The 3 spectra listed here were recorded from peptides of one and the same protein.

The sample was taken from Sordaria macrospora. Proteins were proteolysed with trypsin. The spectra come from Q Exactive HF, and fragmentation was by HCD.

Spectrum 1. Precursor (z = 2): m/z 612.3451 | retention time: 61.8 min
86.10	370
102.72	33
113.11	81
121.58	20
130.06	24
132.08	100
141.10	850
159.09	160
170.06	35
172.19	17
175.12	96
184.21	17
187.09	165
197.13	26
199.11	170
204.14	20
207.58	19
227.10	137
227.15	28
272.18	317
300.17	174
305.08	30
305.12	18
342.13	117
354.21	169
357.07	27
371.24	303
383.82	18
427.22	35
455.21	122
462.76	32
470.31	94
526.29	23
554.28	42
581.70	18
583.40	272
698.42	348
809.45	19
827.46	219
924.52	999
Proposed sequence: IWPEDLVPVR, near certain, 99%
Peak labels: [(86.10, "imm. L/I"), (159.09, "imm. W"), (175.12, "y1"), (197.13, "VP internal"), (199.11, "PE-28 internal"), (227.10, "PE internal"), (272.18, "a2"), (300.17, "b2"), (342.13, "PED internal"), (354.21, "y3-17"), (371.24, "y3"), (455.21, "PEDL internal"), (462.76, "y8(2+)"), (470.31, "y4"), (554.28, "PEDLV internal"), (583.40, "y5"), (698.42, "y6"), (809.45, "y7-18"), (827.46, "y7"), (924.52, "y8")]

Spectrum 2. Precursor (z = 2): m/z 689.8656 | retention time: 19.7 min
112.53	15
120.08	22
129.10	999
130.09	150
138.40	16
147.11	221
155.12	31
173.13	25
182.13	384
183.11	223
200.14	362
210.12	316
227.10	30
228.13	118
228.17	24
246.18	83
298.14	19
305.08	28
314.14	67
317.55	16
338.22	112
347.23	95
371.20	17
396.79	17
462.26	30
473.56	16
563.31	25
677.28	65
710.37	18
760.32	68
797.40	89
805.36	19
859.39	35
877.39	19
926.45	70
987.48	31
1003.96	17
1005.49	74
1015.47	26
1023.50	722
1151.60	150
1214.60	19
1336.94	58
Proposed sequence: QVKPESFTDTVK, near certain, 99%
Peak labels: [(120.08, "imm. F"), (129.10, "y1-18"), (130.09, "y1-17"), (147.11, "y1"), (200.14, "a2"), (210.12, "b2-18"), (227.10, "PE internal"), (228.13, "b2"), (228.17, "y2-18"), (246.18, "y2"), (314.14, "PES internal"), (338.22, "b3-18"), (347.23, "y3"), (462.26, "y4"), (563.31, "y5"), (677.28, "PESFTD internal"), (710.37, "y6"), (797.40, "y7"), (926.45, "y8"), (1005.49, "y9-18"), (1015.47, "b9-17"), (1023.50, "y9"), (1151.60, "y10"), (1214.60, "b11-18")]

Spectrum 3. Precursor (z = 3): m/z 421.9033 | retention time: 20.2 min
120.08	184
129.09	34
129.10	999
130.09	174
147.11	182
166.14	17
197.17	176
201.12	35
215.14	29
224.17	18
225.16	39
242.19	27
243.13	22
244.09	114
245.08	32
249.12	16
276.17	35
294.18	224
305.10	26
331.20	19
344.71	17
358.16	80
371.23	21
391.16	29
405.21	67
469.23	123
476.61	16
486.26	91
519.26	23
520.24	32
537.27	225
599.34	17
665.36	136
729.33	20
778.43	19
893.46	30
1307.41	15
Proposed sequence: KIEDLKNEFK, near certain, 99%
Peak labels: [(120.08, "imm. F"), (129.10, "y1-18"), (130.09, "y1-17"), (147.11, "y1"), (215.14, "IE-28 internal"), (224.17, "b2-18"), (225.16, "b2-17"), (242.19, "b2"), (243.13, "IE internal"), (244.09, "NE internal"), (245.08, "ED internal"), (276.17, "y2-18"), (294.18, "y2"), (358.16, "IED internal"), (371.23, "b3"), (391.16, "NEF internal"), (405.21, "y3-18"), (469.23, "b4-17"), (486.26, "b4"), (519.26, "y4-18"), (520.24, "y4-17"), (537.27, "y4"), (599.34, "b5"), (665.36, "y5")]

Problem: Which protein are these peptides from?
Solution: Catalase (SMACR_04557, A0A8S8ZIV8).

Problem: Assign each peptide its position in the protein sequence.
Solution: KIEDLKNEFK (53-62), IWPEDLVPVR (352-361), QVKPESFTDTVK (719-730).

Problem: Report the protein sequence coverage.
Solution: 4% of the sequence (32 out of 765 residues).